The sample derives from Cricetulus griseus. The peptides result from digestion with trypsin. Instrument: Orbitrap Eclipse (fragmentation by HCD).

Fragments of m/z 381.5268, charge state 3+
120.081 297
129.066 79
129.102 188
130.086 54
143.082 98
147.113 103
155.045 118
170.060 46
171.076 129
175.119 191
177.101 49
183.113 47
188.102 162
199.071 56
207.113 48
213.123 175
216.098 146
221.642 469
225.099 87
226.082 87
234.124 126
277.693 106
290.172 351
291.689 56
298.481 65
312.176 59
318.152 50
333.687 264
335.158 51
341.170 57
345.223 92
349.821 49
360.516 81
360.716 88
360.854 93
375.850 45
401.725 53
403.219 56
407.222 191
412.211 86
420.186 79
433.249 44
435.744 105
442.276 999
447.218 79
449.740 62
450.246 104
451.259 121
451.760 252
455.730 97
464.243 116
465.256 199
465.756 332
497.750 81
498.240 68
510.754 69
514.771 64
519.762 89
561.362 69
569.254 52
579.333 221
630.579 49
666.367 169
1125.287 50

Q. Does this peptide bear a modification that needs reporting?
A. No, there is none to report.

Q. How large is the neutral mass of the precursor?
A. 1141.559 Da [(m/z − 1.00728) × 3].

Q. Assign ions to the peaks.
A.
120.081 F immonium
175.119 y1
188.102 a2
199.071 b2-NH3
216.098 b2
221.642 y4(2+)
225.099 internal SH
290.172 y5(2+)
333.687 y6(2+)
345.223 y3
375.850 parent-NH3(3+)
407.222 y7(2+)
442.276 y4
455.730 y8-NH3(2+)
464.243 y8(2+)
514.771 y9(2+)
579.333 y5
666.367 y6

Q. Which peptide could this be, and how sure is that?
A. NTNFSHPAVR, probability 99%

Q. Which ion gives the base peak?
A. m/z: 442.276 | Ion: y4 | Description: the last 4 residues (PAVR), charge 1+

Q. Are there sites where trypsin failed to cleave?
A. Missed sites: 0.

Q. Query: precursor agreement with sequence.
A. The computed m/z is 381.5282; the error is therefore -3.7 ppm.

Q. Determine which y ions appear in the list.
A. y1, y3, y4, y5, y6, y7, y8 and y9.